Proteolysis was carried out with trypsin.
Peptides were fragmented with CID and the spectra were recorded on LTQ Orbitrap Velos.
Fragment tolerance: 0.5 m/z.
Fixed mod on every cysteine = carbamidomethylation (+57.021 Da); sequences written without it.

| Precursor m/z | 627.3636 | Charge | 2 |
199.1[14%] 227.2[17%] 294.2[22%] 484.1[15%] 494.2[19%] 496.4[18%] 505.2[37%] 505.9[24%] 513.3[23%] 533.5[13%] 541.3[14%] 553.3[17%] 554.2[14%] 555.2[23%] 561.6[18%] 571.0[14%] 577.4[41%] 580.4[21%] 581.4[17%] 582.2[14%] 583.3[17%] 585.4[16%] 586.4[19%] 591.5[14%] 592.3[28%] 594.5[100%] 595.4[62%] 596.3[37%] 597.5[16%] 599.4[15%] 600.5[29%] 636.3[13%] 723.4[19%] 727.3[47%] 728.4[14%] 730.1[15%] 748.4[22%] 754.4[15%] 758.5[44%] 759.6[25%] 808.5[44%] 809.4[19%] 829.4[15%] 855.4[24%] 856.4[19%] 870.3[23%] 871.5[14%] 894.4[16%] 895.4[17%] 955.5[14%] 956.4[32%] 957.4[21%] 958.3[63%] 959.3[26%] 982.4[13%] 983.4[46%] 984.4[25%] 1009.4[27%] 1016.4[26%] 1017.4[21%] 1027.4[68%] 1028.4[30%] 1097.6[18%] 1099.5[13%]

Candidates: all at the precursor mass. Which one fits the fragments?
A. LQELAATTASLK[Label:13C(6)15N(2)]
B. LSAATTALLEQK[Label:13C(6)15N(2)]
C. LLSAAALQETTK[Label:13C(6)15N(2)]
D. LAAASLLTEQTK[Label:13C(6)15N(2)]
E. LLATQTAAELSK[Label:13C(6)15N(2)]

Which one? E, LLATQTAAELSK[Label:13C(6)15N(2)].

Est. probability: 99%
Fragment annotation: 484.1 -> y(4); 555.2 -> y(5); 727.3 -> y(7); 855.4 -> y(8); 956.4 -> y(9); 1027.4 -> y(10); 1099.5 -> b(11); 1009.4 -> y(10)-18; 199.1 -> a(2); 728.4 -> y(7)+i; 957.4 -> y(9)+i; 1028.4 -> y(10)+i